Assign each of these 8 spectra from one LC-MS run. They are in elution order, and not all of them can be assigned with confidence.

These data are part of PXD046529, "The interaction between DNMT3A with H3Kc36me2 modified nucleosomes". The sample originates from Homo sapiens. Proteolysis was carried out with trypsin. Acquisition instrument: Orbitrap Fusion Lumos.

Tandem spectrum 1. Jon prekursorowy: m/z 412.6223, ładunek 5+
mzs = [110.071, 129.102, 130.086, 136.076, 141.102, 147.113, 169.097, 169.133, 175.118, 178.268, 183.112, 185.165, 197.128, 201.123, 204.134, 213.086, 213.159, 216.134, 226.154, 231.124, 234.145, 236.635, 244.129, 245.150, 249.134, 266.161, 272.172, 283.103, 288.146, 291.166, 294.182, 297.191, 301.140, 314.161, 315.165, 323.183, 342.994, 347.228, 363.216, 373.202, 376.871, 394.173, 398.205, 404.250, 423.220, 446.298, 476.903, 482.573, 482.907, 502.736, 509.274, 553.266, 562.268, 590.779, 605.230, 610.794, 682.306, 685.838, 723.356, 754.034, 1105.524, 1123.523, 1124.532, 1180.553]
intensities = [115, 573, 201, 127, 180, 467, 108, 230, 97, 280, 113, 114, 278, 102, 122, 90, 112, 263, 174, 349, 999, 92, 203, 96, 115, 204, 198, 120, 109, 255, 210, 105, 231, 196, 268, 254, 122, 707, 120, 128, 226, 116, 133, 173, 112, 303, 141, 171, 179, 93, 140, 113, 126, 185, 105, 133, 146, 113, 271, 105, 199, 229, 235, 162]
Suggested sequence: KHPPVE(cam)SGDTPKDPAVISK
Posterior probability: 55%
Also possible: KHPPVESGD(cam)TPKDPAVISK (10%); (cam)-KHPPVESGDTPKDPAVISK (5%); other (30%)
Same sequence; the site is what is uncertain.
What each peak is (best match): 147.11 [y1], 234.15 [y2], 347.23 [y3], 446.30 [y4], 266.16 [b2], 363.22 [b3], 373.20 [b6^2], 249.13 [b6^3], 502.74 [b9^2], 1105.52 [b10], 553.27 [b10^2], 723.36 [b13^2], 482.57 [b13^3], 129.10 [y1-H2O], 130.09 [y1-NH3], 216.13 [y2-H2O], 294.18 [int(PPV)], 509.27 [int(PKDPA)], 110.07 [H immonium], 482.91 [b13^3 13C]

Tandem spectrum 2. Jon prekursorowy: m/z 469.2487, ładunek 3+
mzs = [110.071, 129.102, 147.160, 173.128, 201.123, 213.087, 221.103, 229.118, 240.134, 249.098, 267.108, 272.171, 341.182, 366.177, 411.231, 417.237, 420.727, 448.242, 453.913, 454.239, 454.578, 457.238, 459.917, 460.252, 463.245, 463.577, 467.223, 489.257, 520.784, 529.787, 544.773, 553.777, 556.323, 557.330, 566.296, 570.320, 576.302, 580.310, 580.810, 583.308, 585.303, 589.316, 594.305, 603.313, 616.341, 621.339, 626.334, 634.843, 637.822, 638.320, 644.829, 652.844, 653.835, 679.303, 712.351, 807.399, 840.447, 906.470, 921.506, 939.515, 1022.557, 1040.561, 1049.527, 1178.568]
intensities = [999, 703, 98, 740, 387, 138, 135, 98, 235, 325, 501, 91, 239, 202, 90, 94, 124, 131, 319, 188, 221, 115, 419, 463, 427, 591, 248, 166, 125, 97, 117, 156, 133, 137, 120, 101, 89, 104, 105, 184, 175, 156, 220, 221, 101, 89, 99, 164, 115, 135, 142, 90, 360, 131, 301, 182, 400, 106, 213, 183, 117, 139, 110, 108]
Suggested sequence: no confident match

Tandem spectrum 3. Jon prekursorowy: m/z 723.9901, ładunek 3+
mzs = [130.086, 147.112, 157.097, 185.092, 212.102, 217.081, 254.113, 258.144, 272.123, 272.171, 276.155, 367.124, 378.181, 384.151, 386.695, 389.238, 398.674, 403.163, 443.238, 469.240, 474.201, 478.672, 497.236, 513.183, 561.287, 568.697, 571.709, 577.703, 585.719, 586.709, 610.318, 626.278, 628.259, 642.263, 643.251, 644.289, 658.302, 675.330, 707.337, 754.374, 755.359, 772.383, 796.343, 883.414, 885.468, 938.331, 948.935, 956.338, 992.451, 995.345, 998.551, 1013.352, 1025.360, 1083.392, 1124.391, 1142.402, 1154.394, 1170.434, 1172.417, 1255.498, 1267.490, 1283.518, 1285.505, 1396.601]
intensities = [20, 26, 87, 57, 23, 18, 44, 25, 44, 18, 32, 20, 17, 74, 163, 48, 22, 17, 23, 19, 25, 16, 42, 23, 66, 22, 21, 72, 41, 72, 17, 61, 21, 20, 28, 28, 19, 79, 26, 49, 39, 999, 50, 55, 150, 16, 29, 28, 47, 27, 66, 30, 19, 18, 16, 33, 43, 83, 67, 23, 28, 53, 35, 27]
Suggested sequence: SPSMAQDSGASELLPNGDLEK with an aluminium ion in place of three protons (+23.958 Da); the site is not settled
Posterior probability: 90%
Also possible: none
What each peak is: 147.11 [y1], 276.16 [y2], 389.24 [y3], 561.29 [y5], 675.33 [y6], 772.38 [y7], 386.70 [y7^2], 885.47 [y8], 443.24 [y8^2], 998.55 [y9], 185.09 [b2], 272.12 [b3], 403.16 [b4], 474.20 [b5], 956.34 [b10], 1172.42 [b12], 1285.51 [b13], 130.09 [y1-NH3], 258.14 [y2-H2O], 658.30 [y6-NH3], 754.37 [y7-H2O], 755.36 [y7-NH3], 378.18 [y7-NH3^2], 254.11 [b3-H2O], 938.33 [b10-H2O], 1025.36 [b11-H2O], 1154.39 [b12-H2O], 1267.49 [b13-H2O], 157.10 [a2], 212.10 [int(PN)], 217.08 [int(SE)], 384.15 [int(PNGD)], 497.24 [int(PNGDL)], 626.28 [int(PNGDLE)]

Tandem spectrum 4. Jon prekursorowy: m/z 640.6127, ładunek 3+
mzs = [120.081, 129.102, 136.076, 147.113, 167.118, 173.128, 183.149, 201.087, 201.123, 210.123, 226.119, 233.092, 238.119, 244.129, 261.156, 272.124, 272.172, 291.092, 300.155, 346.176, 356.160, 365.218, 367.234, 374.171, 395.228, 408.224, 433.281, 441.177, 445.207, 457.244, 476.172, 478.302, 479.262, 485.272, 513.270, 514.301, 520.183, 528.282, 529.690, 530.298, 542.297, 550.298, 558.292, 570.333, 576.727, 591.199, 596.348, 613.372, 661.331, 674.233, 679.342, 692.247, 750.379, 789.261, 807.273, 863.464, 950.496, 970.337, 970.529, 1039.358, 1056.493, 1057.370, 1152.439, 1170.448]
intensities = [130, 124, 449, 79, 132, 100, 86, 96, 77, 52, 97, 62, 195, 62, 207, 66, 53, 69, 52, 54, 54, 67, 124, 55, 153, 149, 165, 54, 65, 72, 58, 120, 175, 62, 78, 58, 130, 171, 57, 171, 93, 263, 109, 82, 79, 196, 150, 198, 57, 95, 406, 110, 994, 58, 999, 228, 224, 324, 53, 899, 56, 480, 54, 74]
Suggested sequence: unassigned

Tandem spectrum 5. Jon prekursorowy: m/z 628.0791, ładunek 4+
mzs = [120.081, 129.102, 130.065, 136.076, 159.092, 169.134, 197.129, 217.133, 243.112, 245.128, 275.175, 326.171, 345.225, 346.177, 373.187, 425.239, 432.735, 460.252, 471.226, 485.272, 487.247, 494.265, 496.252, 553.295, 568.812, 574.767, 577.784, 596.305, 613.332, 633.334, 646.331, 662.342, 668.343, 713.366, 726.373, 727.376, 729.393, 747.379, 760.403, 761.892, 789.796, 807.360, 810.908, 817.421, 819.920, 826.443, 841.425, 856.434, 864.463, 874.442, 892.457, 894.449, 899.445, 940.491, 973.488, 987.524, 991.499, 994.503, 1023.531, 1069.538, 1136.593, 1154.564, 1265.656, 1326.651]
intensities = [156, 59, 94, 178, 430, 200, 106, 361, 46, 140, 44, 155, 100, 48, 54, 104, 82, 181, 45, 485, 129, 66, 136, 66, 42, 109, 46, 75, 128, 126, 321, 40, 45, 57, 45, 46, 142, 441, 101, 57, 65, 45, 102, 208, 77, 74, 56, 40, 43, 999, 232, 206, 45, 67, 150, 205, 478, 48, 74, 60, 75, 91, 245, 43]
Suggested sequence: (+26)-AVEVQNKPMIEWALGGFQPSGPK
Posterior probability: 55%
Also possible: other (45%)
What each peak is: 485.27 [y5], 613.33 [y6], 760.40 [y7], 817.42 [y8], 874.44 [y9], 987.52 [y10], 494.27 [y10^2], 197.13 [b2], 326.17 [b3], 425.24 [b4], 553.30 [b5], 1023.53 [b9], 568.81 [b10^2], 1265.66 [b11], 633.33 [b11^2], 726.37 [b12^2], 761.89 [b13^2], 129.10 [y1-H2O], 596.31 [y6-NH3], 856.43 [y9-H2O], 169.13 [a2], 373.19 [int(FQP)], 471.23 [int(PMIE)], 120.08 [F immonium], 159.09 [W immonium]

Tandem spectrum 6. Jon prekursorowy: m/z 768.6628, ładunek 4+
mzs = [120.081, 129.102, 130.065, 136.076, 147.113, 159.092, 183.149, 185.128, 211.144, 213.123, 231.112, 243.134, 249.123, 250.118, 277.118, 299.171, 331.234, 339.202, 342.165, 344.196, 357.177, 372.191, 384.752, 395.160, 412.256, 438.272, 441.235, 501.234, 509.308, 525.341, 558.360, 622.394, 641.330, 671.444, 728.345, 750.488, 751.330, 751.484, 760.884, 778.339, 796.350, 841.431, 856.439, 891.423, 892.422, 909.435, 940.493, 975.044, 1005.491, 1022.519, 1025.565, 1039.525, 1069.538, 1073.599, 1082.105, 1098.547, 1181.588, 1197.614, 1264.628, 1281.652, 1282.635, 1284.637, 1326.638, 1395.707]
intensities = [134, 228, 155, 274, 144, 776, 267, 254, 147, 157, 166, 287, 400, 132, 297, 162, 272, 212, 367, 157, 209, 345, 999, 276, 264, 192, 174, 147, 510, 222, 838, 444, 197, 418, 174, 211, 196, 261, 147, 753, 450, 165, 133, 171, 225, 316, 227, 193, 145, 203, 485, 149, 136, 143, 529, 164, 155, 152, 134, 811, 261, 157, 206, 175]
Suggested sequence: EFLENYLLTDE(-h2o)GLEAVNKDKPLGAVALK
Posterior probability: 10%
Also possible: EFLENYLLTDEGLE(-h2o)AVNKDKPLGAVALK (10%); EFLENYLLTD(-h2o)EGLEAVNKDKPLGAVALK (10%); EFLENYLLTDEGLEAVNKD(-h2o)KPLGAVALK (10%); other (60%)
Same sequence; the site is what is uncertain.
What each peak is (best match): 147.11 [y1], 331.23 [y3], 558.36 [y6], 671.44 [y7], 384.75 [y8^2], 975.04 [y19^2], 1025.57 [y20^2], 1082.11 [y21^2], 277.12 [b2], 796.35 [b6], 909.44 [b7], 1022.52 [b8], 129.10 [y1-H2O], 1073.60 [y21-NH3^2], 372.19 [b3-H2O], 501.23 [b4-H2O], 778.34 [b6-H2O], 891.42 [b7-H2O], 1005.49 [b8-NH3], 249.12 [a2], 183.15 [int(PL-CO)], 185.13 [int(AL)], 211.14 [int(PL)], 243.13 [int(LE)], 299.17 [int(GAVA)], 339.20 [int(PLGA)], 357.18 [int(LEN)], 438.27 [int(PLGAV)], 509.31 [int(PLGAVA)], 120.08 [F immonium], 136.08 [Y immonium]

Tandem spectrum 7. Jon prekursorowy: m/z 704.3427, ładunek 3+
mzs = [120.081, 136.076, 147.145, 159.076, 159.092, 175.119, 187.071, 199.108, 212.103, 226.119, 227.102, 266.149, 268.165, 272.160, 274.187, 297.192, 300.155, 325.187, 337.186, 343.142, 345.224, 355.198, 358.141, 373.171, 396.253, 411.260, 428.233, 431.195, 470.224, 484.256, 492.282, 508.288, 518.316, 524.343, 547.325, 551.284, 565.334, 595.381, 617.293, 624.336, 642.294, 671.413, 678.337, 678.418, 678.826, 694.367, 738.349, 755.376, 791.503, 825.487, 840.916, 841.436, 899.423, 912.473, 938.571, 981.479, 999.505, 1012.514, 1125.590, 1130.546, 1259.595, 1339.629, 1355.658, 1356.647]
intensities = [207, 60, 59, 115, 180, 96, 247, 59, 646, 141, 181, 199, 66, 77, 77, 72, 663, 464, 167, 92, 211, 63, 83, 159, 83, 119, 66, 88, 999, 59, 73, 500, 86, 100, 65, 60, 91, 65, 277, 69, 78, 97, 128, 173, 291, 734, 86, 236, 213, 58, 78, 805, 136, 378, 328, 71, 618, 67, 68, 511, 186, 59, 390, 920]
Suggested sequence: GEIMPNIPQ(deam)MSAFWYAVR
Posterior probability: 98%
Also possible: none
Elemental formula: C97H143N23O26S2; Mass error: +2.2 ppm; Order taken from the database: G1-E2, P5-N6
What each peak is: 175.12 [y1], 274.19 [y2], 345.22 [y3], 508.29 [y4], 694.37 [y5], 841.44 [y6], 912.47 [y7], 999.51 [y8], 1130.55 [y9], 1259.60 [y10], 1356.65 [y11], 678.83 [y11^2], 840.92 [y14^2], 187.07 [b2], 300.16 [b3], 431.20 [b4], 642.29 [b6], 755.38 [b7], 981.48 [b9], 738.35 [b7-NH3], 159.08 [a2], 272.16 [a3], 199.11 [int(PQ(deam)-CO)], 212.10 [int(PN)], 227.10 [int(PQ(deam))], 325.19 [int(PNI)], 343.14 [int(MPN)], 358.14 [int(PQ(deam)M)], 551.28 [int(PNIPQ(deam))], 120.08 [F immonium], 136.08 [Y immonium], 159.09 [W immonium]

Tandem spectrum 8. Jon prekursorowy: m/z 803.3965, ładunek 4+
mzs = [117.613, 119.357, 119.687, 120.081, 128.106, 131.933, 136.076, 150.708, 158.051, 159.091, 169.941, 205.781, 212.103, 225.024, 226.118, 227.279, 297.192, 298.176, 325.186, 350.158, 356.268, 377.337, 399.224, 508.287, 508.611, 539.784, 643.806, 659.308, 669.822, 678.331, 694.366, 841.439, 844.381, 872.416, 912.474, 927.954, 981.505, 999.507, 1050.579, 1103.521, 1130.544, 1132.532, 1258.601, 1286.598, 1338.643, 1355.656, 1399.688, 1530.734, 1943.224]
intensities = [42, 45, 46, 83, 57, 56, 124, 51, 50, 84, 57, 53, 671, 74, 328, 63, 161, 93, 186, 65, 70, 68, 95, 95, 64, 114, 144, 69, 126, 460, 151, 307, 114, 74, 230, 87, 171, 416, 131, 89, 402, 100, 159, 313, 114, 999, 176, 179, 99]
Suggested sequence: (ac)-IAATMENAQKGEIMPNIPQMSAFWYAVR selected as M+1
Posterior probability: 99%
Also possible: none
Elemental formula: C143H221N37O41S3; Order taken from the database: I1-A3, M5-E6, N7-A8, Q9-E12, P15-I17, Y25-R28
What each peak is: 508.29 [y4], 694.37 [y5], 841.44 [y6], 912.47 [y7], 999.51 [y8], 1130.54 [y9], 1258.60 [y10], 1355.66 [y11], 678.33 [y11^2], 298.18 [b3], 399.22 [b4], 659.31 [b6], 844.38 [b8], 1286.60 [b12], 643.81 [b12^2], 1399.69 [b13], 1530.73 [b14], 927.95 [b17^2], 669.82 [y11-NH3^2], 128.11 [a1], 212.10 [int(PN)], 226.12 [int(PQ)], 325.19 [int(PNI)], 120.08 [F immonium], 136.08 [Y immonium], 159.09 [W immonium]